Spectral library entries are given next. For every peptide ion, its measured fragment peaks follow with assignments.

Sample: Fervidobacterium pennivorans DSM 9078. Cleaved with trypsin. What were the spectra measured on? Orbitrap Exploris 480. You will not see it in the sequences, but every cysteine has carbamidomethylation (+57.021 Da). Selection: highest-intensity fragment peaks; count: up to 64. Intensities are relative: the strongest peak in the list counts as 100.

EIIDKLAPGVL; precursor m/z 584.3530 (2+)
m/z=120.08 | rel_int=20
m/z=129.07 | rel_int=4
m/z=129.10 | rel_int=30 | assignment=internal GV-CO
m/z=132.10 | rel_int=52 | assignment=y1
m/z=136.08 | rel_int=9
m/z=143.12 | rel_int=5
m/z=155.08 | rel_int=27 | assignment=internal PG
m/z=157.10 | rel_int=5 | assignment=internal GV
m/z=170.12 | rel_int=4
m/z=173.09 | rel_int=8
m/z=175.12 | rel_int=7
m/z=177.10 | rel_int=6
m/z=183.15 | rel_int=9
m/z=185.16 | rel_int=4
m/z=197.13 | rel_int=18
m/z=199.18 | rel_int=6
m/z=201.12 | rel_int=4 | assignment=internal ID-CO
m/z=212.07 | rel_int=5
m/z=215.14 | rel_int=100 | assignment=a2
m/z=225.12 | rel_int=7 | assignment=b2-H2O
m/z=226.12 | rel_int=4 | assignment=internal APG
m/z=226.15 | rel_int=13
m/z=226.55 | rel_int=34
m/z=229.09 | rel_int=14
m/z=229.12 | rel_int=6 | assignment=internal ID
m/z=231.17 | rel_int=14 | assignment=y2
m/z=243.13 | rel_int=27 | assignment=b2
m/z=244.13 | rel_int=10
m/z=254.15 | rel_int=32 | assignment=internal PGV
m/z=276.10 | rel_int=4
m/z=320.12 | rel_int=5
m/z=337.22 | rel_int=4
m/z=339.20 | rel_int=5 | assignment=internal LAPG
m/z=341.22 | rel_int=4
m/z=357.21 | rel_int=6 | assignment=internal IDK
m/z=385.24 | rel_int=37 | assignment=y4
m/z=428.25 | rel_int=14 | assignment=internal DKLA
m/z=456.28 | rel_int=6 | assignment=y5
m/z=467.30 | rel_int=6
m/z=470.30 | rel_int=4 | assignment=internal IIDK
m/z=541.33 | rel_int=20
m/z=566.36 | rel_int=6
m/z=582.32 | rel_int=7
m/z=599.33 | rel_int=4 | assignment=b5
m/z=610.35 | rel_int=4
m/z=653.40 | rel_int=4
m/z=676.39 | rel_int=7
m/z=681.39 | rel_int=8
m/z=694.41 | rel_int=12 | assignment=b6-H2O
m/z=695.41 | rel_int=14
m/z=709.33 | rel_int=4
m/z=712.42 | rel_int=7 | assignment=b6
m/z=736.34 | rel_int=6
m/z=765.45 | rel_int=19 | assignment=b7-H2O
m/z=783.46 | rel_int=18 | assignment=b7
m/z=794.47 | rel_int=8 | assignment=y8-H2O
m/z=795.47 | rel_int=6 | assignment=y8-NH3
m/z=812.49 | rel_int=10 | assignment=y8
m/z=825.53 | rel_int=17
m/z=919.52 | rel_int=25 | assignment=b9-H2O
m/z=925.58 | rel_int=12 | assignment=y9
m/z=937.54 | rel_int=14 | assignment=b9
m/z=964.45 | rel_int=4
m/z=990.60 | rel_int=4
Posterior probability: 99%

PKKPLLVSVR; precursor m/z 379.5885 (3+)
m/z=120.08 | rel_int=100
m/z=127.05 | rel_int=14
m/z=129.10 | rel_int=31
m/z=145.06 | rel_int=5
m/z=158.09 | rel_int=4 | assignment=y1-NH3
m/z=159.11 | rel_int=8
m/z=173.06 | rel_int=5
m/z=175.12 | rel_int=23 | assignment=y1
m/z=177.10 | rel_int=94
m/z=183.15 | rel_int=5
m/z=185.17 | rel_int=3
m/z=187.11 | rel_int=5
m/z=205.10 | rel_int=27
m/z=205.12 | rel_int=2
m/z=211.14 | rel_int=4
m/z=213.16 | rel_int=2
m/z=226.16 | rel_int=17 | assignment=b2
m/z=226.54 | rel_int=6
m/z=226.57 | rel_int=7
m/z=230.65 | rel_int=2 | assignment=y4++
m/z=257.16 | rel_int=4 | assignment=y2-NH3
m/z=257.20 | rel_int=3
m/z=262.12 | rel_int=10
m/z=268.70 | rel_int=18
m/z=274.19 | rel_int=7 | assignment=y2
m/z=282.70 | rel_int=9 | assignment=b5++
m/z=288.20 | rel_int=2
m/z=294.22 | rel_int=2
m/z=302.73 | rel_int=4
m/z=316.73 | rel_int=4
m/z=320.12 | rel_int=9
m/z=324.23 | rel_int=3 | assignment=internal PLL
m/z=325.24 | rel_int=33
m/z=339.24 | rel_int=22 | assignment=b6++
m/z=344.19 | rel_int=4 | assignment=y3-NH3
m/z=352.26 | rel_int=2
m/z=354.25 | rel_int=5 | assignment=b3
m/z=361.22 | rel_int=64 | assignment=y3
m/z=374.78 | rel_int=7
m/z=377.15 | rel_int=4
m/z=388.77 | rel_int=2 | assignment=b7++
m/z=422.31 | rel_int=2
m/z=424.33 | rel_int=4
m/z=442.28 | rel_int=2 | assignment=y4-H2O
m/z=443.27 | rel_int=3 | assignment=y4-NH3
m/z=452.32 | rel_int=2
m/z=456.31 | rel_int=4 | assignment=y8++
m/z=460.29 | rel_int=62 | assignment=y4
m/z=467.33 | rel_int=4 | assignment=internal KKPL
m/z=536.40 | rel_int=2
m/z=546.38 | rel_int=2 | assignment=b5-H2O
m/z=552.42 | rel_int=3
m/z=564.39 | rel_int=6 | assignment=b5
m/z=568.88 | rel_int=3 | assignment=prec++
m/z=573.37 | rel_int=23 | assignment=y5
m/z=580.42 | rel_int=8
m/z=663.45 | rel_int=2
m/z=677.47 | rel_int=9 | assignment=b6
m/z=678.48 | rel_int=3
m/z=679.48 | rel_int=3
m/z=686.45 | rel_int=3 | assignment=y6
m/z=783.51 | rel_int=22 | assignment=y7
m/z=911.61 | rel_int=3 | assignment=y8
m/z=912.59 | rel_int=2
Posterior probability: 99%

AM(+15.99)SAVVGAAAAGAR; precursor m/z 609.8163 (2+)
m/z=120.08 | rel_int=22
m/z=127.09 | rel_int=6
m/z=129.10 | rel_int=14
m/z=130.09 | rel_int=4
m/z=138.05 | rel_int=56
m/z=147.11 | rel_int=9
m/z=155.08 | rel_int=10 | assignment=b2-CH4SO
m/z=172.11 | rel_int=3
m/z=175.12 | rel_int=12 | assignment=y1
m/z=182.09 | rel_int=5
m/z=200.10 | rel_int=7 | assignment=internal GAA
m/z=202.05 | rel_int=18
m/z=203.08 | rel_int=4
m/z=219.08 | rel_int=40 | assignment=b2
m/z=224.10 | rel_int=3
m/z=226.55 | rel_int=5
m/z=235.07 | rel_int=5 | assignment=internal M(+15.99)S
m/z=240.13 | rel_int=4 | assignment=internal SAV-H2O
m/z=242.11 | rel_int=5 | assignment=b3-CH4SO
m/z=245.08 | rel_int=5
m/z=249.12 | rel_int=3
m/z=258.14 | rel_int=6 | assignment=internal SAV
m/z=260.20 | rel_int=5
m/z=271.14 | rel_int=3 | assignment=internal GAAA
m/z=277.12 | rel_int=9
m/z=278.12 | rel_int=6 | assignment=a3
m/z=288.10 | rel_int=21 | assignment=b3-H2O
m/z=303.18 | rel_int=3 | assignment=y3
m/z=306.11 | rel_int=20 | assignment=b3
m/z=311.17 | rel_int=3
m/z=316.09 | rel_int=4
m/z=329.18 | rel_int=4
m/z=330.14 | rel_int=4
m/z=331.14 | rel_int=6
m/z=334.11 | rel_int=4
m/z=342.11 | rel_int=3
m/z=347.17 | rel_int=6
m/z=349.15 | rel_int=4 | assignment=a4
m/z=350.15 | rel_int=13
m/z=359.14 | rel_int=23 | assignment=b4-H2O
m/z=374.21 | rel_int=3 | assignment=y4
m/z=377.15 | rel_int=16 | assignment=b4
m/z=405.18 | rel_int=4 | assignment=internal M(+15.99)SAV
m/z=407.27 | rel_int=3
m/z=410.15 | rel_int=3
m/z=412.22 | rel_int=6 | assignment=b5-CH4SO
m/z=430.19 | rel_int=5
m/z=445.25 | rel_int=6 | assignment=y5
m/z=448.22 | rel_int=7 | assignment=a5
m/z=458.21 | rel_int=11 | assignment=b5-H2O
m/z=476.22 | rel_int=11 | assignment=b5
m/z=511.29 | rel_int=3 | assignment=b6-CH4SO
m/z=516.29 | rel_int=11 | assignment=y6
m/z=577.82 | rel_int=5 | assignment=prec-CH4SO++
m/z=587.33 | rel_int=12 | assignment=y7
m/z=591.24 | rel_int=5
m/z=600.79 | rel_int=3
m/z=627.32 | rel_int=3 | assignment=y8-NH3
m/z=644.35 | rel_int=90 | assignment=y8
m/z=743.41 | rel_int=100 | assignment=y9
m/z=842.48 | rel_int=55 | assignment=y10
m/z=913.52 | rel_int=19 | assignment=y11
m/z=982.54 | rel_int=3 | assignment=y12-H2O
m/z=1000.55 | rel_int=62 | assignment=y12
Posterior probability: 99%

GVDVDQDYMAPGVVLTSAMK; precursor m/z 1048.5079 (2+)
m/z=120.08 | rel_int=4
m/z=129.10 | rel_int=19 | assignment=a2
m/z=130.09 | rel_int=4 | assignment=y1-NH3
m/z=136.08 | rel_int=7 | assignment=immonium Y
m/z=147.11 | rel_int=8 | assignment=y1
m/z=157.10 | rel_int=12 | assignment=b2
m/z=187.11 | rel_int=14 | assignment=internal VD-CO
m/z=187.14 | rel_int=10 | assignment=internal LT-CO
m/z=191.12 | rel_int=3
m/z=215.10 | rel_int=9 | assignment=internal VD
m/z=215.14 | rel_int=3 | assignment=internal LT
m/z=226.55 | rel_int=10
m/z=244.09 | rel_int=10 | assignment=internal DQ
m/z=254.15 | rel_int=6 | assignment=internal PGV
m/z=272.12 | rel_int=47 | assignment=b3
m/z=272.17 | rel_int=3
m/z=278.15 | rel_int=4 | assignment=y2
m/z=279.10 | rel_int=3 | assignment=internal DY
m/z=330.13 | rel_int=8 | assignment=internal DVD
m/z=334.14 | rel_int=3
m/z=342.09 | rel_int=4
m/z=343.20 | rel_int=9
m/z=349.19 | rel_int=3 | assignment=y3
m/z=353.22 | rel_int=9 | assignment=internal PGVV
m/z=359.12 | rel_int=12 | assignment=internal DQD
m/z=371.19 | rel_int=6 | assignment=b4
m/z=387.15 | rel_int=4
m/z=407.15 | rel_int=4 | assignment=internal QDY
m/z=436.22 | rel_int=10 | assignment=y4
m/z=458.18 | rel_int=4
m/z=466.30 | rel_int=6 | assignment=internal PGVVL
m/z=486.22 | rel_int=7 | assignment=b5
m/z=494.18 | rel_int=3
m/z=515.21 | rel_int=3
m/z=522.17 | rel_int=3
m/z=537.27 | rel_int=14 | assignment=y5
m/z=567.35 | rel_int=4 | assignment=internal PGVVLT
m/z=573.21 | rel_int=6
m/z=650.35 | rel_int=16 | assignment=y6
m/z=707.41 | rel_int=5
m/z=711.29 | rel_int=4 | assignment=b7-H2O
m/z=712.28 | rel_int=4 | assignment=b7-NH3
m/z=725.41 | rel_int=5
m/z=729.30 | rel_int=3 | assignment=b7
m/z=749.42 | rel_int=13 | assignment=y7
m/z=856.47 | rel_int=5
m/z=892.36 | rel_int=3 | assignment=b8
m/z=905.51 | rel_int=5 | assignment=y9
m/z=909.46 | rel_int=3
m/z=984.55 | rel_int=4 | assignment=y10-H2O
m/z=1002.56 | rel_int=100 | assignment=y10
m/z=1005.59 | rel_int=3
m/z=1031.54 | rel_int=4
m/z=1073.60 | rel_int=44 | assignment=y11
m/z=1204.64 | rel_int=23 | assignment=y12
m/z=1367.71 | rel_int=16 | assignment=y13
m/z=1482.73 | rel_int=12 | assignment=y14
m/z=1485.83 | rel_int=7
m/z=1486.85 | rel_int=5
m/z=1593.78 | rel_int=4 | assignment=y15-NH3
m/z=1610.80 | rel_int=4 | assignment=y15
m/z=1611.78 | rel_int=3
m/z=1725.84 | rel_int=8 | assignment=y16
m/z=1726.82 | rel_int=8
Posterior probability: 99%